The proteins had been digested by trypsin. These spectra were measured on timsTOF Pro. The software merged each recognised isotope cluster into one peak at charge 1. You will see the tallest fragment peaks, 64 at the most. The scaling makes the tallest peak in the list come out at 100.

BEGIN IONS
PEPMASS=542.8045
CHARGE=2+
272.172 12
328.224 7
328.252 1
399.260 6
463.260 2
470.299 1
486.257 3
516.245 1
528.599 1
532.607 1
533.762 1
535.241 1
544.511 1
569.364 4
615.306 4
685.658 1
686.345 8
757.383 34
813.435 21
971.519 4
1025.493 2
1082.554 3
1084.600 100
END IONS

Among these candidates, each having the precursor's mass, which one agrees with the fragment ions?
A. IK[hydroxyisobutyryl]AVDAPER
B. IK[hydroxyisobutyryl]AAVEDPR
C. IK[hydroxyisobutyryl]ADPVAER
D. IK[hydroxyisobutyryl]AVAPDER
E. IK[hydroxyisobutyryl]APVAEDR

Option: B; peptide: IK[hydroxyisobutyryl]AAVEDPR. Matched fragment ions of the b and y series: 6 for A, 12 for B, 6 for C, 8 for D and 6 for E.

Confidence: good
Ions assigned:
272.17,y2
328.22,b2
399.26,b3
470.30,b4
486.26,y8^2+
516.25,y4
569.36,b5
615.31,y5
686.35,y6
757.38,y7
813.44,b7
971.52,y8
1084.60,parent